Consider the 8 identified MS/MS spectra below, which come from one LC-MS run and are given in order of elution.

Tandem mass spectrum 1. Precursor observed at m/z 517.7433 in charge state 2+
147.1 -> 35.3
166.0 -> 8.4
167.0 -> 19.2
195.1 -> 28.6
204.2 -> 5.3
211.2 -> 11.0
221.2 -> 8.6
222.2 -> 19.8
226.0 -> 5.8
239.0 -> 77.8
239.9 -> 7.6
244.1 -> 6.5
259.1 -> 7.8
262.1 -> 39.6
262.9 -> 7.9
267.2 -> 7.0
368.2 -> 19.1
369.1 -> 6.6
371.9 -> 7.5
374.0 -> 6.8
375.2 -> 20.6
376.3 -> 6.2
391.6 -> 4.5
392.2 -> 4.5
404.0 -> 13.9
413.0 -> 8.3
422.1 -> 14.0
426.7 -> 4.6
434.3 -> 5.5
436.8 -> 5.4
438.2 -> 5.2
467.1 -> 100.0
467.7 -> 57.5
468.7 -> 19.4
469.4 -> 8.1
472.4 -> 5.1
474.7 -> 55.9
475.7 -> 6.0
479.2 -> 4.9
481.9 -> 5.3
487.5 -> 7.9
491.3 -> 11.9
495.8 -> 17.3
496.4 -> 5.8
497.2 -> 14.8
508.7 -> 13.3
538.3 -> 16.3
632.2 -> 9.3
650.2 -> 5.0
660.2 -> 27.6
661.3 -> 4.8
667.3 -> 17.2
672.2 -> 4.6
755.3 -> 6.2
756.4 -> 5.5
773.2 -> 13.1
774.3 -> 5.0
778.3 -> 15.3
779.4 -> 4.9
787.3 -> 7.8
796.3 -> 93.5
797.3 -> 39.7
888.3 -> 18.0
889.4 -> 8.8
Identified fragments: {"147.1": "y1", "262.1": "y2", "375.2": "y3", "538.3": "y4", "667.3": "y5", "796.3": "y6", "467.1": "y7²⁺", "239.0": "b2", "368.2": "b3", "497.2": "b4", "660.2": "b5", "773.2": "b6", "888.3": "b7", "244.1": "y2-H2O", "650.2": "y5-NH3", "778.3": "y6-H2O", "221.2": "b2-H2O", "479.2": "b4-H2O", "755.3": "b6-H2O", "211.2": "a2", "632.2": "a5", "508.7": "precursor-H2O²⁺", "369.1": "b3 isotope", "376.3": "y3 isotope", "661.3": "b5 isotope", "774.3": "b6 isotope", "797.3": "y6 isotope", "889.4": "b7 isotope"}
Proposed peptides: {"THEEYLDK": "99%"}
Precursor mass error: +0.4 ppm
Intensity explained: 60%
Protein match: Glutaconate CoA-transferase subunit A (gctA, D6GTN1)
Protein's organism: Filifactor alocis
Neutral mass: 1033.472 Da

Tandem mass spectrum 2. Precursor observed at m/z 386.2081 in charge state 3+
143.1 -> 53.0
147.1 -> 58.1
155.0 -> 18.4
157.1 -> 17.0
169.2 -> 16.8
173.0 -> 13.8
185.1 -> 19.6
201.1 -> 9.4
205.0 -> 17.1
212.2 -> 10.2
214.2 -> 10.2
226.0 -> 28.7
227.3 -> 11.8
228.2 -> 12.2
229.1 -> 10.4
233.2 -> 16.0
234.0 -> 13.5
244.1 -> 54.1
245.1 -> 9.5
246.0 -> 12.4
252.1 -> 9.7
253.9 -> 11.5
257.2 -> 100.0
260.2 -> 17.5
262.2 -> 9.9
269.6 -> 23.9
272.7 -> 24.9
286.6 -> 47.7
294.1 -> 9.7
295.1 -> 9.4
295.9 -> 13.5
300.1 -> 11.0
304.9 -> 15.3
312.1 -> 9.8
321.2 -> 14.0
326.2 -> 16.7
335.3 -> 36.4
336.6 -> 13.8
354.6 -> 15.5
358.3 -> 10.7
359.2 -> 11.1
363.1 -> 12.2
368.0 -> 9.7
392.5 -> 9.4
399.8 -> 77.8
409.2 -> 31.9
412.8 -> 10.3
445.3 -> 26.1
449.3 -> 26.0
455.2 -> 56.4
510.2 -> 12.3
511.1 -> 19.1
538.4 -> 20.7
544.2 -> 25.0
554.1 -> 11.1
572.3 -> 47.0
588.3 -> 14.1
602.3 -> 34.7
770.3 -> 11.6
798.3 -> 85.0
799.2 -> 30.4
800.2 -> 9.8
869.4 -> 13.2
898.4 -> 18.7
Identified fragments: {"147.1": "y1", "260.2": "y2", "359.2": "y3", "409.2": "b3", "572.3": "b4", "286.6": "b4²⁺", "335.3": "b5²⁺", "798.3": "b6", "399.8": "b6²⁺", "449.3": "b7²⁺", "326.2": "b5-H2O²⁺", "799.2": "b6 isotope"}
Proposed peptides: {"HRDYPEVLK": "99%"}
Precursor mass error: -1.0 ppm
Intensity explained: 33%
Protein match: ABC transporter permease (HMPREF0389_01035, D6GQR0)
Protein's organism: Filifactor alocis
Neutral mass: 1155.602 Da

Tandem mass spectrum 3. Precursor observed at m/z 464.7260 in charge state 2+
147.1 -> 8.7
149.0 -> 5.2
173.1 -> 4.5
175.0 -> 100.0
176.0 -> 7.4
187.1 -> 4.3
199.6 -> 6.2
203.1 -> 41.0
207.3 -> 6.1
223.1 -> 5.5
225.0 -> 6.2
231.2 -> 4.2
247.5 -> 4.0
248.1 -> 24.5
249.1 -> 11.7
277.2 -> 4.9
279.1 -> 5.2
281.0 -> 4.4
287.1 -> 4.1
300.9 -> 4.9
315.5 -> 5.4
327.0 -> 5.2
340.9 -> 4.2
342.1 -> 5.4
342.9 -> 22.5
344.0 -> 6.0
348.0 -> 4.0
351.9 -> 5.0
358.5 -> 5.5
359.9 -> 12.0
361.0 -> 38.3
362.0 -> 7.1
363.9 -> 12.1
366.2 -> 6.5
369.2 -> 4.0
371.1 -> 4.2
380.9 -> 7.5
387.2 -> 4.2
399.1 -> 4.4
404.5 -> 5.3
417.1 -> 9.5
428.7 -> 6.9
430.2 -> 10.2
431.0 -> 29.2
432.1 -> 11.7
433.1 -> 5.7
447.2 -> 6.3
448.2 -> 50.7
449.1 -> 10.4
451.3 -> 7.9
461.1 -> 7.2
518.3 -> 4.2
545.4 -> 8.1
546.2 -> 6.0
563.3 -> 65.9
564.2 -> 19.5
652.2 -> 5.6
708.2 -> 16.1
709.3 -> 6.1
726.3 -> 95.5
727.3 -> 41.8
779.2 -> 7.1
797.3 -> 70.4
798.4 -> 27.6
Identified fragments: {"147.1": "y1", "248.1": "y2", "448.2": "y4", "563.3": "y5", "726.3": "y6", "363.9": "y6²⁺", "797.3": "y7", "203.1": "b2", "366.2": "b3", "231.2": "y2-NH3", "430.2": "y4-H2O", "708.2": "y6-H2O", "779.2": "y7-H2O", "175.0": "a2", "449.1": "y4 isotope", "564.2": "y5 isotope", "727.3": "y6 isotope", "798.4": "y7 isotope"}
Proposed peptides: {"MAYDSLTK": "99%"}
Precursor mass error: +0.3 ppm
Intensity explained: 64%
Protein match: Amidinotransferase family protein (HMPREF0389_00349, D6GRZ3)
Protein's organism: Filifactor alocis
Neutral mass: 927.437 Da

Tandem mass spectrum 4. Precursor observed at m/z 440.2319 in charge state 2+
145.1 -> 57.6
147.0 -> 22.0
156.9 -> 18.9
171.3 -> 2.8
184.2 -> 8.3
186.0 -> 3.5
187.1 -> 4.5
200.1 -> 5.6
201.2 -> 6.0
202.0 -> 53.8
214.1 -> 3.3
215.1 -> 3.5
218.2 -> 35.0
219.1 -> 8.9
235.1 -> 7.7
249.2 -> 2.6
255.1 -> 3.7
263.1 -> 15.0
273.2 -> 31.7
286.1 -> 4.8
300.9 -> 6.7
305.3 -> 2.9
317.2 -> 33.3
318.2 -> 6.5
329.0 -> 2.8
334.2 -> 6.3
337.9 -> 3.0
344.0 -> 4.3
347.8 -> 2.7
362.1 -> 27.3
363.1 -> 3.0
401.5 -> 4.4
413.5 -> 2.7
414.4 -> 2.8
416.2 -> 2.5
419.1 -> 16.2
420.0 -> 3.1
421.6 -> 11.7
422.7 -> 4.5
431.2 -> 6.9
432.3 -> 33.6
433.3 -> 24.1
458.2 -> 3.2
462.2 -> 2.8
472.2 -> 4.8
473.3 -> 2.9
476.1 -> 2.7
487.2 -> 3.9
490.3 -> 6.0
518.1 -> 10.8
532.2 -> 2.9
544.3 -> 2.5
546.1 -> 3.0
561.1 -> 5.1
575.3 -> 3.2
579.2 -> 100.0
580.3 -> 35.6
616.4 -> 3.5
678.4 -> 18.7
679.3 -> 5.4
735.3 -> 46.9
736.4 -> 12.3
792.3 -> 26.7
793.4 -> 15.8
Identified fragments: {"147.0": "y1", "218.2": "y2", "317.2": "y3", "432.3": "y4", "579.2": "y5", "678.4": "y6", "735.3": "y7", "792.3": "y8", "145.1": "b2", "202.0": "b3", "200.1": "y2-H2O", "201.2": "y2-NH3", "184.2": "b3-H2O", "580.3": "y5 isotope", "679.3": "y6 isotope", "736.4": "y7 isotope", "793.4": "y8 isotope"}
Proposed peptides: {"SGGVFDVAK": "99%"}
Precursor mass error: -0.6 ppm
Intensity explained: 62%
Protein match: Glutamate--tRNA ligase (gltX, D6GU14)
Protein's organism: Filifactor alocis
Neutral mass: 878.449 Da

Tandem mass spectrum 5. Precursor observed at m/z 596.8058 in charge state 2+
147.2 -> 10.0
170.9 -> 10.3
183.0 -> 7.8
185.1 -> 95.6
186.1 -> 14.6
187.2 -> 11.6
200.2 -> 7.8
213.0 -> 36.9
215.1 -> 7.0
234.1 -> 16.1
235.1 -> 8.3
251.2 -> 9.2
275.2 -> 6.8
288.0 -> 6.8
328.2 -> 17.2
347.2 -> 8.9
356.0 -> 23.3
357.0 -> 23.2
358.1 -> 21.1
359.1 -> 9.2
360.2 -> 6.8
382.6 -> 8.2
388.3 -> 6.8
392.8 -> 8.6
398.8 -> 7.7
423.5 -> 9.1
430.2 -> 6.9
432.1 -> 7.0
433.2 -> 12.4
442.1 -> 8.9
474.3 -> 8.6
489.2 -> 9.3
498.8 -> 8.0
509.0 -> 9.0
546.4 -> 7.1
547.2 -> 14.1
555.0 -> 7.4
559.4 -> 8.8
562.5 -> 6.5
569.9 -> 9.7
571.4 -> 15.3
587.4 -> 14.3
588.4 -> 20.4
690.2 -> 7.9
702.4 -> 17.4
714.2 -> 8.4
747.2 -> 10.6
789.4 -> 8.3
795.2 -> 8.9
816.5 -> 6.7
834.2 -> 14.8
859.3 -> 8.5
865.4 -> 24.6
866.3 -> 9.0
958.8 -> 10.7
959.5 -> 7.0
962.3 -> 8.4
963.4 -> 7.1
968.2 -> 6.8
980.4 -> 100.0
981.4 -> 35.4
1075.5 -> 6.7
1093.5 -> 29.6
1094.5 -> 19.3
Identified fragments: {"147.2": "y1", "234.1": "y2", "347.2": "y3", "571.4": "y5", "702.4": "y6", "865.4": "y7", "433.2": "y7²⁺", "980.4": "y8", "1093.5": "y9", "547.2": "y9²⁺", "213.0": "b2", "328.2": "b3", "959.5": "b8", "1075.5": "y9-H2O", "185.1": "a2", "866.3": "y7 isotope", "981.4": "y8 isotope", "1094.5": "y9 isotope"}
Proposed peptides: {"VLDYMSHLSK": "99%"}
Precursor mass error: +1.0 ppm
Intensity explained: 51%
Protein match: Aspartyl/glutamyl-tRNA(Asn/Gln) amidotransferase subunit C (gatC, D6GSC3)
Protein's organism: Filifactor alocis
Neutral mass: 1191.597 Da

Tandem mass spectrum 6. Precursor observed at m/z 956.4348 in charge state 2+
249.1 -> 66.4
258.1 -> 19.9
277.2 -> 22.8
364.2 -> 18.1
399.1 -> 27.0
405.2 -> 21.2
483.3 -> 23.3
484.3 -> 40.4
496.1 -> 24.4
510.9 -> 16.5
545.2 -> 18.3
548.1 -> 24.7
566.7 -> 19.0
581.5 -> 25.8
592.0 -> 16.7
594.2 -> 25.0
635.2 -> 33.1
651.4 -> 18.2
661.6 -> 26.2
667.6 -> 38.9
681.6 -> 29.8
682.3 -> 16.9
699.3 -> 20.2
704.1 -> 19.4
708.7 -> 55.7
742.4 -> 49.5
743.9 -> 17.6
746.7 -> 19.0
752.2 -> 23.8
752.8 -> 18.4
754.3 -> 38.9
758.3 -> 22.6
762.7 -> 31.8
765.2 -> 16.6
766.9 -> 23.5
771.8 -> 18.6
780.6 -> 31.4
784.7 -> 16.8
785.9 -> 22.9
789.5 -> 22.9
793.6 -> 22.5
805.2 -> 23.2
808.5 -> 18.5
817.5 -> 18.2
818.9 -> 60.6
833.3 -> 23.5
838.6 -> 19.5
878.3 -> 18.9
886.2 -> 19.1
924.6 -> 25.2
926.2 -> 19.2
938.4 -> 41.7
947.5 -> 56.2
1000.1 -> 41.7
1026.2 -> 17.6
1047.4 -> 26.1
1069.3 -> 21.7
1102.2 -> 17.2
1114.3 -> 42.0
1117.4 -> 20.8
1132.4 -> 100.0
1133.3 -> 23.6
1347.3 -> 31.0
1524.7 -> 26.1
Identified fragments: {"484.3": "y4", "1132.4": "y9", "277.2": "b2", "364.2": "b3", "681.6": "b6", "780.6": "b7", "249.1": "a2", "818.9": "y14²⁺ or b14²⁺", "947.5": "precursor-H2O²⁺", "1133.3": "y9 isotope"}
Proposed peptides: {"YISSDDVDQEYIAHEK": "90%"}
Precursor mass error: +0.9 ppm
Intensity explained: 25%
Protein match: Elongation factor Ts (tsf, D6GRY0)
Protein's organism: Filifactor alocis
Neutral mass: 1910.855 Da

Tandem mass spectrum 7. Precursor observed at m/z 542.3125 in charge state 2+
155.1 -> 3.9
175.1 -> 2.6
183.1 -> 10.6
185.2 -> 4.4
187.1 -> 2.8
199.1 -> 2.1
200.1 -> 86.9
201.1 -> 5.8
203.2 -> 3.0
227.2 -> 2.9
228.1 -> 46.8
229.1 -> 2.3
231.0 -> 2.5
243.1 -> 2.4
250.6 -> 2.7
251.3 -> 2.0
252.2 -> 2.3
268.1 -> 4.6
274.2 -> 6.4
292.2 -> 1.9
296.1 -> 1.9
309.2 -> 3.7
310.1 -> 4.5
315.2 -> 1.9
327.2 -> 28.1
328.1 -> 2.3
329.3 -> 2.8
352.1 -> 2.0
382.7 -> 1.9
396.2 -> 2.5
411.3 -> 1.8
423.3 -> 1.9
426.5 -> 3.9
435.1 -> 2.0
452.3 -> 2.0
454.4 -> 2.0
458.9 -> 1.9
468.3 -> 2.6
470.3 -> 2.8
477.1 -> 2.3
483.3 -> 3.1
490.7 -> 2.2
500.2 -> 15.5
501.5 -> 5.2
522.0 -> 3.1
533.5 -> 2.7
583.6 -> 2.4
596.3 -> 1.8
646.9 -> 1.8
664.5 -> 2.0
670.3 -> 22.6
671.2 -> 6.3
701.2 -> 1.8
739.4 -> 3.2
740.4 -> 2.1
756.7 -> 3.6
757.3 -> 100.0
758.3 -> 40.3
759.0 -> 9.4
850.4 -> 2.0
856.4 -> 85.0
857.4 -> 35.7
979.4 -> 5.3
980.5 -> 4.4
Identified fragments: {"175.1": "y1", "274.2": "y2", "500.2": "y4", "670.3": "y6", "757.3": "y7", "856.4": "y8", "228.1": "b2", "327.2": "b3", "739.4": "y7-H2O", "309.2": "b3-H2O", "310.1": "b3-NH3", "396.2": "b4-H2O", "200.1": "a2", "671.2": "y6 isotope", "758.3": "y7 isotope", "857.4": "y8 isotope"}
Proposed peptides: {"NLVSGLPEVR": "99%"}
Precursor mass error: +1.9 ppm
Intensity explained: 77%
Protein match: Cell shape-determining protein MreB (mreB, D6GR72)
Protein's organism: Filifactor alocis
Neutral mass: 1082.610 Da

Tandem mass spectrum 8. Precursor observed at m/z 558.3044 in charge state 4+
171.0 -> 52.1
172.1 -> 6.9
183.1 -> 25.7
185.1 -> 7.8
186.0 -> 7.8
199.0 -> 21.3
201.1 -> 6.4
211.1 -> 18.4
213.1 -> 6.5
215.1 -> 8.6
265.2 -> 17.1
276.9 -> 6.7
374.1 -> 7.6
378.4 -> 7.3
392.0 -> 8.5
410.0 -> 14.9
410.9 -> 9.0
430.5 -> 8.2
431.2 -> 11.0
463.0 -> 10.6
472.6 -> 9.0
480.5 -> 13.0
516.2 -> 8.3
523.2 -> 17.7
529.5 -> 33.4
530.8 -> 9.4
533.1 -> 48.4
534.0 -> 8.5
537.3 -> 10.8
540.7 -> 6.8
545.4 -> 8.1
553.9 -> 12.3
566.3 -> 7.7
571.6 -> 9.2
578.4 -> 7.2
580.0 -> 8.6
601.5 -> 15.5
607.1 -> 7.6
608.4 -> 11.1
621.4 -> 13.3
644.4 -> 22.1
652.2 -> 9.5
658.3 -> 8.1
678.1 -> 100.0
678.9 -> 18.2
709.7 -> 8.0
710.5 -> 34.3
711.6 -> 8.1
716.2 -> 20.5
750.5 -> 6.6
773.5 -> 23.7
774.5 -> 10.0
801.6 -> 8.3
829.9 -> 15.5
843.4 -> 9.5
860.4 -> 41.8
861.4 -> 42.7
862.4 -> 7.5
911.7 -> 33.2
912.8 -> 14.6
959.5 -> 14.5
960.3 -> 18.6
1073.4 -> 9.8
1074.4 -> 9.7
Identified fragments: {"529.5": "y4", "265.2": "y4²⁺", "644.4": "y5", "860.4": "y7", "959.5": "y8", "480.5": "y8²⁺", "709.7": "y12²⁺", "516.2": "y13³⁺", "829.9": "y14²⁺", "911.7": "y15²⁺", "678.1": "y17³⁺", "710.5": "y18³⁺", "199.0": "b2", "580.0": "b10²⁺", "171.0": "a2", "773.5": "y6 or y13²⁺"}
Proposed peptides: {"TPPIYIKDDDIVSEDLRLK": "99%"}
Precursor mass error: -0.3 ppm
Intensity explained: 44%
Protein match: Aspartate--tRNA ligase (aspS, D6GSA9)
Protein's organism: Filifactor alocis
Neutral mass: 2229.188 Da

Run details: The sample was prepared from Filifactor alocis. Sample details: material: cells; medium: fastidious anaerobe agar; time: 3 days; extract: tryptic digest (PreOmics iST). Peptides were produced with trypsin as the protease. Acquired on Orbitrap Fusion with HCD. The fragment scans are low resolution (about ±0.5 m/z).